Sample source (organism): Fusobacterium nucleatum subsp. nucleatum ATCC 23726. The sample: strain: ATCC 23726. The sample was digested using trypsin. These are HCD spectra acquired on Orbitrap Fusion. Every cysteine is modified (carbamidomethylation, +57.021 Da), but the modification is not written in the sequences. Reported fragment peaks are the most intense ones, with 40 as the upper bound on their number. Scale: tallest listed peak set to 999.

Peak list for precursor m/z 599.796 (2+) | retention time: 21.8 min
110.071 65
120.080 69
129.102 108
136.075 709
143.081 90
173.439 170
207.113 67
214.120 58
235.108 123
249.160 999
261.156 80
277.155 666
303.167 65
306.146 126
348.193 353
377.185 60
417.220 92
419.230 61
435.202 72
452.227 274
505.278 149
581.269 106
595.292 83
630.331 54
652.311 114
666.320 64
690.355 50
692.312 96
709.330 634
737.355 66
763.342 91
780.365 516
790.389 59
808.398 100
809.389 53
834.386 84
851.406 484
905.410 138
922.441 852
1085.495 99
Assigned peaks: y3 452.227 | y4 581.269 | y5 652.311 | y6 709.330 | y7 780.365 | y8 851.406 | y9 922.441 | y10 1085.495 | b2 277.155 | b3 348.193 | b4 419.230 | y3-NH3 435.202 | y7-NH3 763.342 | y9-NH3 905.410 | a2 249.160 | internal AA 143.081 | internal YA-CO 207.113 | internal AAA 214.120 | internal YA 235.108 | internal YAA 306.146 | internal YAAA 377.185 | immonium Y 136.075
Leading candidate: LYAAAGAEYRN
Chance of being right: 99%
PTMs: none
Formula: C53H79N15O17
Calculated mass: 1197.5778 Da
Bonds covered: 8 of 10
Protein: Major outer membrane protein (HMPREF0397_1003, D5RCR8)
Protein positions: 332-342
Protein's organism: Fusobacterium nucleatum
Precursor neutral mass: 1197.577 Da
Stretches of unproven order: Y9-N11